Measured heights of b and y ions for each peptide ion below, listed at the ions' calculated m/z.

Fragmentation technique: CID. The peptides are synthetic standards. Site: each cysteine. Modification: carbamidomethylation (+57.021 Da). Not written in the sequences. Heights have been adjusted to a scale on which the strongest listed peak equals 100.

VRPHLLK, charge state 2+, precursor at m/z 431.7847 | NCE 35
MZ 147.113 INT 33 [y1]
MZ 245.648 INT 9 [b4^2+]
MZ 256.177 INT 17 [b2]
MZ 260.197 INT 26 [y2]
MZ 302.190 INT 31 [b5^2+]
MZ 304.200 INT 8 [y5^2+]
MZ 353.230 INT 94 [b3]
MZ 358.732 INT 46 [b6^2+]
MZ 373.281 INT 21 [y3]
MZ 382.250 INT 13 [y6^2+]
MZ 490.288 INT 22 [b4]
MZ 510.340 INT 3 [y4]
MZ 603.373 INT 45 [b5]
MZ 607.393 INT 100 [y5]
MZ 716.457 INT 69 [b6]
MZ 763.494 INT 2 [y6]

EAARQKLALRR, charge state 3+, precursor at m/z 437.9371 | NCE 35
MZ 166.114 INT 1 [y2^2+]
MZ 175.119 INT 67 [y1]
MZ 201.087 INT 8 [b2]
MZ 214.616 INT 2 [b4^2+]
MZ 222.656 INT 8 [y3^2+]
MZ 258.174 INT 10 [y4^2+]
MZ 272.124 INT 4 [b3]
MZ 314.716 INT 36 [y5^2+]
MZ 331.220 INT 11 [y2]
MZ 378.764 INT 12 [y6^2+]
MZ 399.235 INT 33 [b7^2+]
MZ 428.225 INT 51 [b4]
MZ 434.754 INT 1 [b8^2+]
MZ 442.793 INT 7 [y7^2+]
MZ 444.304 INT 14 [y3]
MZ 491.296 INT 6 [b9^2+]
MZ 515.341 INT 44 [y4]
MZ 556.284 INT 46 [b5]
MZ 556.362 INT 46 [y9^2+]
MZ 569.346 INT 100 [b10^2+]
MZ 591.881 INT 10 [y10^2+]
MZ 628.425 INT 10 [y5]
MZ 684.379 INT 18 [b6]
MZ 756.520 INT 1 [y6]
MZ 797.463 INT 2 [b7]
MZ 868.500 INT 1 [b8]
MZ 981.584 INT 2 [b9]
MZ 1040.680 INT 1 [y8]

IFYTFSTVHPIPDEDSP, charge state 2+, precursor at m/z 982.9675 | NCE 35
MZ 424.223 INT 7 [b3]
MZ 447.172 INT 2 [y4]
MZ 525.271 INT 7 [b4]
MZ 562.199 INT 1 [y5]
MZ 659.252 INT 60 [y6]
MZ 672.339 INT 9 [b5]
MZ 702.372 INT 5 [b12^2+]
MZ 759.371 INT 7 [b6]
MZ 771.360 INT 1 [y14^2+]
MZ 772.336 INT 2 [y7]
MZ 824.406 INT 8 [b14^2+]
MZ 860.419 INT 6 [b7]
MZ 869.389 INT 18 [y8]
MZ 881.920 INT 6 [b15^2+]
MZ 925.436 INT 97 [b16^2+]
MZ 926.425 INT 28 [y16^2+]
MZ 959.487 INT 2 [b8]
MZ 1006.448 INT 21 [y9]
MZ 1096.546 INT 13 [b9]
MZ 1105.516 INT 9 [y10]
MZ 1193.599 INT 1 [b10]
MZ 1206.564 INT 13 [y11]
MZ 1293.596 INT 18 [y12]
MZ 1306.683 INT 100 [b11]
MZ 1440.664 INT 12 [y13]
MZ 1518.763 INT 5 [b13]
MZ 1541.712 INT 4 [y14]
MZ 1647.805 INT 3 [b14]
MZ 1704.775 INT 1 [y15]
MZ 1762.832 INT 8 [b15]
MZ 1849.864 INT 5 [b16]
MZ 1851.844 INT 1 [y16]

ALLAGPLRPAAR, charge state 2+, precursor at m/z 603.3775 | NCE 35
MZ 175.119 INT 11 [y1]
MZ 185.128 INT 21 [b2]
MZ 246.156 INT 3 [y2]
MZ 298.213 INT 35 [b3]
MZ 317.193 INT 1 [y3]
MZ 342.219 INT 1 [y6^2+]
MZ 369.250 INT 6 [b4]
MZ 390.746 INT 14 [y7^2+]
MZ 414.246 INT 100 [y4]
MZ 419.256 INT 21 [y8^2+]
MZ 426.271 INT 7 [b5]
MZ 445.285 INT 1 [b9^2+]
MZ 454.775 INT 32 [y9^2+]
MZ 511.317 INT 50 [y10^2+]
MZ 516.322 INT 3 [b11^2+]
MZ 523.324 INT 3 [b6]
MZ 567.859 INT 14 [y11^2+]
MZ 570.347 INT 4 [y5]
MZ 636.408 INT 4 [b7]
MZ 683.431 INT 1 [y6]
MZ 780.484 INT 14 [y7]
MZ 792.509 INT 70 [b8]
MZ 837.505 INT 22 [y8]
MZ 889.562 INT 1 [b9]
MZ 908.542 INT 15 [y9]
MZ 960.599 INT 7 [b10]
MZ 1021.627 INT 4 [y10]
MZ 1031.636 INT 97 [b11]
MZ 1134.711 INT 1 [y11]

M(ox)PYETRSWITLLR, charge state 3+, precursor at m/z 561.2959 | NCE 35
MZ 175.119 INT 4 [y1]
MZ 201.147 INT 1 [y3^2+]
MZ 245.095 INT 6 [b2]
MZ 251.671 INT 3 [y4^2+]
MZ 288.203 INT 5 [y2]
MZ 308.213 INT 2 [y5^2+]
MZ 397.679 INT 2 [b6^2+]
MZ 401.253 INT 11 [y6^2+]
MZ 401.287 INT 11 [y3]
MZ 408.159 INT 6 [b3]
MZ 441.195 INT 3 [b7^2+]
MZ 502.335 INT 58 [y4]
MZ 522.819 INT 7 [y8^2+]
MZ 534.234 INT 45 [b8^2+]
MZ 537.201 INT 10 [b4]
MZ 573.343 INT 57 [y9^2+]
MZ 590.776 INT 9 [b9^2+]
MZ 615.419 INT 27 [y5]
MZ 637.864 INT 59 [y10^2+]
MZ 638.249 INT 59 [b5]
MZ 641.300 INT 4 [b10^2+]
MZ 697.842 INT 2 [b11^2+]
MZ 719.396 INT 100 [y11^2+]
MZ 767.922 INT 63 [y12^2+]
MZ 794.350 INT 1 [b6]
MZ 801.498 INT 3 [y6]
MZ 881.382 INT 2 [b7]
MZ 888.530 INT 4 [y7]
MZ 1044.631 INT 1 [y8]
MZ 1067.462 INT 1 [b8]
MZ 1180.546 INT 1 [b9]
MZ 1281.593 INT 1 [b10]